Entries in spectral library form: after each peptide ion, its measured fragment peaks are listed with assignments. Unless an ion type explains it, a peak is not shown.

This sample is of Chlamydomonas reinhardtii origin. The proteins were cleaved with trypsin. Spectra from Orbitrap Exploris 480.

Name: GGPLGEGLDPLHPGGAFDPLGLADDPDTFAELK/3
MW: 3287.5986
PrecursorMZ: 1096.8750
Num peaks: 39
260.197 17 y(2)
268.166 16 int GPL
297.192 26 a(4)
325.187 9 b(4)
348.203 9 int PLH
354.214 15 a(5)
371.229 6 y(3)-H2O
382.210 13 b(5)
460.278 12 y(4)
483.258 9 a(6)
493.242 8 b(6)-H2O
511.253 14 b(6)
545.236 23 int PGGAFD
567.316 6 int PLGEGL
607.346 9 y(5)
661.283 10 int PDTFAE
663.348 7 b(8)-H2O
708.394 23 y(6)
796.386 9 b(9)
801.407 15 y(15)(2+)
844.412 7 b(18)(2+)
920.474 100 y(8)
949.479 6 b(20)(2+)
1035.501 27 y(9)
1073.521 16 y(21)(2+)
1143.588 19 b(12)
1150.529 33 y(10)
1221.565 49 y(11)
1247.122 31 y(24)(2+)
1304.634 12 y(25)(2+)
1334.652 16 y(12)
1389.691 21 y(27)(2+)
1391.669 48 y(13)
1454.208 9 y(28)(2+)
1482.720 25 y(29)(2+)
1504.759 7 y(14)
1601.808 47 y(15)
1687.811 28 b(18)
2146.041 16 y(21)
Probability: 0.99

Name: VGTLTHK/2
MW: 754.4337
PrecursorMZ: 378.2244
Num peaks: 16
129.103 65 a(2)
130.087 27 y(1)-NH3
147.113 30 y(1)
157.098 15 b(2)
240.134 8 b(3)-H2O
266.162 13 y(2)-H2O
284.172 20 y(2)
291.174 9 y(5)-H2O(2+)
319.684 11 y(6)-H2O(2+)
328.690 8 y(6)(2+)
369.220 14 parent-H2O(2+)
385.221 17 y(3)
498.305 14 y(4)
599.353 26 y(5)
638.363 37 y(6)-H2O
656.374 100 y(6)
Probability: 0.99